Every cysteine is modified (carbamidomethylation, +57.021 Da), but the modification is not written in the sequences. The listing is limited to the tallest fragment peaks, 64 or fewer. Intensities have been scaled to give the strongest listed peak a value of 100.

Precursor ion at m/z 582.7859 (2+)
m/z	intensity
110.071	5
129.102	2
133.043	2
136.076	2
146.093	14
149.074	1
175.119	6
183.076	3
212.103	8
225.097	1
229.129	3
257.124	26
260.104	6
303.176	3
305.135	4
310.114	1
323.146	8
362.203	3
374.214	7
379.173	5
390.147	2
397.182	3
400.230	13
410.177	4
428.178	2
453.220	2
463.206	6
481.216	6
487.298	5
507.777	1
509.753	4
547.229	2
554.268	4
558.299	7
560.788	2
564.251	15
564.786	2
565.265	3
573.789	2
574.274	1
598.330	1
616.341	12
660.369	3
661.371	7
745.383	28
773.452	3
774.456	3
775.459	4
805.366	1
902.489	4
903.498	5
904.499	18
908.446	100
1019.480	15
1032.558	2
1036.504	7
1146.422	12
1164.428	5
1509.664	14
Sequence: QQDGELVGYR (0.90)
Mods: none
Chemical formula: C49H77N15O18
Theoretical neutral mass: 1163.5571 Da
Error: +0.1 ppm
Matched intensity: 38%
Backbone bonds with an ion: 3 of 9
From protein: Tyrosine-protein kinase Mer (MERTK, Q12866)
Position in protein: 412-421
Species: Homo sapiens
Fragment ions:
110.071	5	none
129.102	2	none
133.043	2	none
136.076	2	imm. Y
146.093	14	none
149.074	1	none
175.119	6	y1
183.076	3	none
212.103	8	none
225.097	1	none
229.129	3	a2
257.124	26	b2
260.104	6	none
303.176	3	none
305.135	4	none
310.114	1	none
323.146	8	none
362.203	3	none
374.214	7	none
379.173	5	none
390.147	2	none
397.182	3	none
400.230	13	none
410.177	4	none
428.178	2	none
453.220	2	none
463.206	6	none
481.216	6	none
487.298	5	none
507.777	1	none
509.753	4	y9-18^2
547.229	2	none
554.268	4	none
558.299	7	none
560.788	2	none
564.251	15	none
564.786	2	none
565.265	3	none
573.789	2	prec-18^2
574.274	1	prec-17^2
598.330	1	none
616.341	12	none
660.369	3	none
661.371	7	none
745.383	28	none
773.452	3	none
774.456	3	none
775.459	4	none
805.366	1	none
902.489	4	none
903.498	5	none
904.499	18	none
908.446	100	y8
1019.480	15	y9-17
1032.558	2	none
1036.504	7	y9
1146.422	12	none
1164.428	5	none
1509.664	14	none

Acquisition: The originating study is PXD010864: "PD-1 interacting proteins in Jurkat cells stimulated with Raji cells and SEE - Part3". The sample analysed here came from Homo sapiens. Sample details: strain: Jurkat T cells with Raji B cells; material: cell lysate; extract: Strep-Tactin affinity purification of PD-1 complexes. The proteins had been digested by trypsin. Mass spectrometer: Orbitrap Fusion Lumos. Multiply charged fragments may be listed at their singly charged m/z, since the data were charge-deconvoluted.